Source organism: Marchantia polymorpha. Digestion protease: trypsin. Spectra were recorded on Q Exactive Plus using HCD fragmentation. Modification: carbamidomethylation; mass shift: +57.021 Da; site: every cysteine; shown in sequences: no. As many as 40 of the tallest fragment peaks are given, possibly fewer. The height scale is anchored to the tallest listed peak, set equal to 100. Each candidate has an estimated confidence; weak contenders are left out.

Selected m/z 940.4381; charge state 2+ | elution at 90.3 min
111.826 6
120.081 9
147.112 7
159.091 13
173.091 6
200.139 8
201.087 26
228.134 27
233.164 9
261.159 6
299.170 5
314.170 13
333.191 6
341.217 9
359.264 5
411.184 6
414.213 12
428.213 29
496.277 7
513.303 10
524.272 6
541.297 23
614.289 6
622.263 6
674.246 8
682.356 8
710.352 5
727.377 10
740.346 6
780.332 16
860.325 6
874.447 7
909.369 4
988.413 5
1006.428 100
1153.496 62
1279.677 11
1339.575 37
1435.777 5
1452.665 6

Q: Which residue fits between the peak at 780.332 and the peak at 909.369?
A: Between the peaks lies a gap of 129.037, matching glutamate (E), for which the residue mass is 129.043.

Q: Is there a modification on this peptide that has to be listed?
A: None to report.

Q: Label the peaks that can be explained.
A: y1+ +K at 147.112; y2+ +W at 333.191; y4+ +CE at 622.263; y6+ +GT at 780.332; y7+ +E at 909.369; y8+ +P at 1006.428; y9+ +F at 1153.496; y10+ +W at 1339.575; y11+ +L at 1452.665; b2+ +AE at 201.087; b3+ +I at 314.170; b4+ +N at 428.213; b5+ +L at 541.297; b6+ +W at 727.377; b7+ +F at 874.447; y8-H2O+ at 988.413; b4-NH3+ at 411.184; b5-NH3+ at 524.272; b6-NH3+ at 710.352; a2+ at 173.091; a5+ at 513.303; int. IN-CO at 200.139; int. IN at 228.134; int. INL at 341.217; int. NLW at 414.213; int. PEGTCE at 674.246; imm(F) at 120.081; imm(W) at 159.091

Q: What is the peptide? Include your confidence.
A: {"AEINLWFPEGTCEWK": 0.99}

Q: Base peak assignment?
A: m/z 1006.428 = y8+; the last 8 residues (PEGTCEWK), charge 1+.

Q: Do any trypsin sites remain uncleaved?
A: No site was missed.

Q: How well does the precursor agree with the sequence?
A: Compared with the calculated m/z (940.4378), the error amounts to +0.3 ppm.

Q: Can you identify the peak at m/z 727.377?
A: The peak at m/z 727.377 is b6+: the first 6 residues (AEINLW), charge 1+.